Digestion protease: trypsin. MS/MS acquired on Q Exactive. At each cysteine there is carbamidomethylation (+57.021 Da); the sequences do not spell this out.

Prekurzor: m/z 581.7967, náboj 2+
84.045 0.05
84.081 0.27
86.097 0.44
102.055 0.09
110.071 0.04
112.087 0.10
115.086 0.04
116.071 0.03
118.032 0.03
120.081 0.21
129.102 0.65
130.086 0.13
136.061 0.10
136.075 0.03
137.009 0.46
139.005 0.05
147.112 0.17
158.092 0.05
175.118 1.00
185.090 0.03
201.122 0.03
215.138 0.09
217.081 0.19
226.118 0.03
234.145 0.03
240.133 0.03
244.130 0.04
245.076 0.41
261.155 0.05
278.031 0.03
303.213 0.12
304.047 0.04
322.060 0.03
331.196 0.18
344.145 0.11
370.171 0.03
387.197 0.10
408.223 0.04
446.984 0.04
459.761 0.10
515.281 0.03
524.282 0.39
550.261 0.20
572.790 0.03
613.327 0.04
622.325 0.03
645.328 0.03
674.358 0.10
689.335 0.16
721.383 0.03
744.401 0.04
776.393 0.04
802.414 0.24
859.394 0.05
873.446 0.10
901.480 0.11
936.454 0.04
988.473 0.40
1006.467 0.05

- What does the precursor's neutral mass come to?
  Result 1161.579 Da; calc: (m/z − 1.00728) × 2.

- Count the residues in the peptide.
  9 residues.

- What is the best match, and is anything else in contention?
  DEVLRYPDR
Reliability: 0.99

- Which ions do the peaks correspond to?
  175.118 = y1 +R; 387.197 = y3 +PD; 550.261 = y4 +Y; 459.761 = y7^2+ +VLR; 524.282 = y8^2+ +E; 245.076 = b2 +DE; 344.145 = b3 +V; 613.327 = b5 +LR; 776.393 = b6 +Y; 873.446 = b7 +P; 988.473 = b8 +D; 158.092 = y1-NH3; 370.171 = y3-NH3; 689.335 = y5-NH3; 802.414 = y6-NH3; 901.480 = y7-NH3; 515.281 = y8-H2O^2+; 217.081 = a2; 572.790 = precursor-H2O^2+; 84.045 = immonium E-H2O; 86.097 = immonium L/I; 102.055 = immonium E; 112.087 = immonium R-NH3; 136.075 = immonium Y

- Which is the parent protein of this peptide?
  Microtubule associated protein 1A (MAP1A, F6VXP6, Macaca mulatta), residues 1321 to 1329; number of other genes with the same peptide: 1.